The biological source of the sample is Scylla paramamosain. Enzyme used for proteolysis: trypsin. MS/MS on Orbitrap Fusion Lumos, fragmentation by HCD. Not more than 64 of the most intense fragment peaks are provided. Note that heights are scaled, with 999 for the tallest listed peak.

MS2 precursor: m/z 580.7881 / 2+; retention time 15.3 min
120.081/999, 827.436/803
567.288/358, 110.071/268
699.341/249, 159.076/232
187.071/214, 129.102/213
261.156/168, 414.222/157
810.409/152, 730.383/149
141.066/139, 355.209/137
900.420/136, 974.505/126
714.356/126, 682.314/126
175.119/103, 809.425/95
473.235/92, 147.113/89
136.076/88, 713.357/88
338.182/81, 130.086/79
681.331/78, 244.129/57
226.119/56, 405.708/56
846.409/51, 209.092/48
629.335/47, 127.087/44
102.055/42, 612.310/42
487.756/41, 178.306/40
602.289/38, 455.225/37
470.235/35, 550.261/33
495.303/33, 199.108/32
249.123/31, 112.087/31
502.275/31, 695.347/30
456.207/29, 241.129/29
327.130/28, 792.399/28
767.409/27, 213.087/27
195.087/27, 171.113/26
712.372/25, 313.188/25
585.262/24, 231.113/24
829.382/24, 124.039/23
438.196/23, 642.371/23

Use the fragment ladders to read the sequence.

In neutral form, the 2+ precursor at m/z 580.7881 has a mass of 1159.562 Da.

Reading the y ions from the C-terminus, with water plus a proton (19.018) as the start:
y1 147.113: +128.095 = K
y2 261.156: +114.043 = N
y4 473.235: +212.079 = maybe D + P; order not shown
y5 629.335: +156.100 = R
y6 730.383: +101.048 = T
y7 827.436: +97.053 = P
y8 974.505: +147.069 = F
From the last y ion to the intact peptide (MH+): 186.06 = maybe W, or A + D, or E + G; order not shown

The b series is read from the N-terminus and starts from a proton (1.007):
b 187.071: +186.064 = maybe W, or A + D, or E + G; order not shown
b 900.420: +713.349 = a gap (residues unknown)
Step from the last b ion to MH+ less water: 242.14 = maybe E + L/I, or K + N; order not shown

These steps get as far as {186.064}FPTR{212.079}NK, leaving the gaps open.

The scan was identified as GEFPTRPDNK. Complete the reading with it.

GE accounts for the 186.064 gap (calc. 186.064).
PD accounts for the 212.079 gap (calc. 212.080).
Total: 1159.562 Da calculated, 1159.562 Da from the precursor.

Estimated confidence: confident
Peak labels: [(147.11, "y1"), (261.16, "y2"), (473.24, "y4"), (629.34, "y5"), (730.38, "y6"), (827.44, "y7"), (414.22, "y7^2+"), (974.51, "y8"), (487.76, "y8^2+"), (187.07, "b2"), (900.42, "b8"), (129.10, "y1-H2O"), (130.09, "y1-NH3"), (244.13, "y2-NH3"), (455.23, "y4-H2O"), (456.21, "y4-NH3"), (612.31, "y5-NH3"), (712.37, "y6-H2O"), (713.36, "y6-NH3"), (809.43, "y7-H2O"), (810.41, "y7-NH3"), (405.71, "y7-NH3^2+"), (159.08, "a2"), (171.11, "internal PT-CO"), (199.11, "internal PT"), (213.09, "internal PD"), (327.13, "internal PDN"), (355.21, "internal PTR"), (470.24, "internal TRPD"), (502.28, "internal FPTR"), (567.29, "internal PTRPD"), (681.33, "internal PTRPDN"), (102.06, "imm E"), (112.09, "imm R-NH3"), (120.08, "imm F")]